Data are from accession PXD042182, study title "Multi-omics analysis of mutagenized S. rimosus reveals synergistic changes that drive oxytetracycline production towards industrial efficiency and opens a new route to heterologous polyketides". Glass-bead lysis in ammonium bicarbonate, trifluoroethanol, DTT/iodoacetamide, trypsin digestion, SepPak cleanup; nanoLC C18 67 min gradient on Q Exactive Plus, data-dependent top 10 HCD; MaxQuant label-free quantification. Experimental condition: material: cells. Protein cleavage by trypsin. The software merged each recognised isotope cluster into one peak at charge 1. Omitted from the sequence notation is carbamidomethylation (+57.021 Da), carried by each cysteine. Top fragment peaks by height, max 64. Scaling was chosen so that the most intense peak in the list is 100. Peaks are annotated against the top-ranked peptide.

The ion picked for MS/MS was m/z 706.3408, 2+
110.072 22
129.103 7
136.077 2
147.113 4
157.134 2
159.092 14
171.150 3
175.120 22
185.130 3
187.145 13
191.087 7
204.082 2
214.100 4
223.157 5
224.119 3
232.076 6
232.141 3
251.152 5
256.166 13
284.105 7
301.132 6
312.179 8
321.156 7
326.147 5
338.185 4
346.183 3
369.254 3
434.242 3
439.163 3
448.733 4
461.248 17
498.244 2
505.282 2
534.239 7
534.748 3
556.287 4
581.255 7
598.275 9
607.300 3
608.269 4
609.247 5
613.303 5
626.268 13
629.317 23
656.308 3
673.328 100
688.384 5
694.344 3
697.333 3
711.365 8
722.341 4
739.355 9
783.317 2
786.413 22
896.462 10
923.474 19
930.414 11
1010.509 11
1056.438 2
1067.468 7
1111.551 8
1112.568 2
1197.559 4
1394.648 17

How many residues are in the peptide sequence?
Number of residues: 12.

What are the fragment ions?
  673.328 y(6)+
  786.413 y(7)+
  110.072 Imm-H
  175.120 y(1)+
  923.474 y(8)+
  461.248 y(4)+
  159.092 Imm-W
  626.268 b(5)+
  1010.509 y(9)+
  739.355 b(6)+
  598.275 a(5)+
  711.365 a(6)+
  1111.551 y(10)+
  284.105 b(2)-NH3+
  301.132 b(2)+
  609.247 b(5)-NH3+
  326.147 internal TSH
  223.157 internal HI-CO
  251.152 internal HI
  613.303 y(11)++
  338.185 internal SHI
  656.308 y(6)-NH3+
  697.333 precursor-H2O++
  232.141 y(2)+

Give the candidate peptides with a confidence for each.
WNTSHIPDQTGR
Est. probability: 99%